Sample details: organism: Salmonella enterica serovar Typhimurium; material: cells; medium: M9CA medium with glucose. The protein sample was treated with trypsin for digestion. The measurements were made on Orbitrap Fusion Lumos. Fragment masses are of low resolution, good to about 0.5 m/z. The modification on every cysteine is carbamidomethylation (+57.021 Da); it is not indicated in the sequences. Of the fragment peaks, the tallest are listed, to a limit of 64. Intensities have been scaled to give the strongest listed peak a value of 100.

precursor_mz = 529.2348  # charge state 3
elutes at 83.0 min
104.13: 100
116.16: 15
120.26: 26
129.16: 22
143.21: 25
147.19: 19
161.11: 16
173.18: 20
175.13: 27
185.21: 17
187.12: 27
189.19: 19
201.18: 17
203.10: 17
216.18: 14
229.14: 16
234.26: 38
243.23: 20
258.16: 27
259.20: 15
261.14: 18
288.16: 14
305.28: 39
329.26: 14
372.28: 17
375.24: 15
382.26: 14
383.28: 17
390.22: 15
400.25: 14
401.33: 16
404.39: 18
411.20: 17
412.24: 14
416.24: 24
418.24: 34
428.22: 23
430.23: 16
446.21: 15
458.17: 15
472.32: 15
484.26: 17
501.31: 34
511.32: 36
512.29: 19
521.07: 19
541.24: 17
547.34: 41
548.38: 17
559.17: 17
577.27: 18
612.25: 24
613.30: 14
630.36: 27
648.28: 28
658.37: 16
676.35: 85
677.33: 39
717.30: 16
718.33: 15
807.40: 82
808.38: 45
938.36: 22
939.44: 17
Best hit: STGEAMAMMEELASK
Posterior probability: 0.99
Mods: none | Formula: C63H108N16O25S3 | Precursor error: -0.5 ppm | Explained intensity: 54% | Backbone bonds with an ion: 12 of 14 | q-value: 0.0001
Peak identities: 104.13 (imm(M)), 147.19 (y1), 161.11 (a2), 189.19 (b2), 216.18 (y2-H2O), 234.26 (y2), 288.16 (y3-NH3), 305.28 (y3), 375.24 (b4), 390.22 (b8(2+)), 400.25 (y4-H2O), 404.39 (y7(2+)), 418.24 (y4), 428.22 (b5-H2O), 446.21 (b5), 511.32 (b10-H2O(2+)), 547.34 (y5), 548.38 (y5+i), 577.27 (b6), 648.28 (b7), 658.37 (y6-H2O), 676.35 (y6), 677.33 (y6+i), 807.40 (y7), 808.38 (y7+i), 938.36 (y8), 939.44 (y8+i)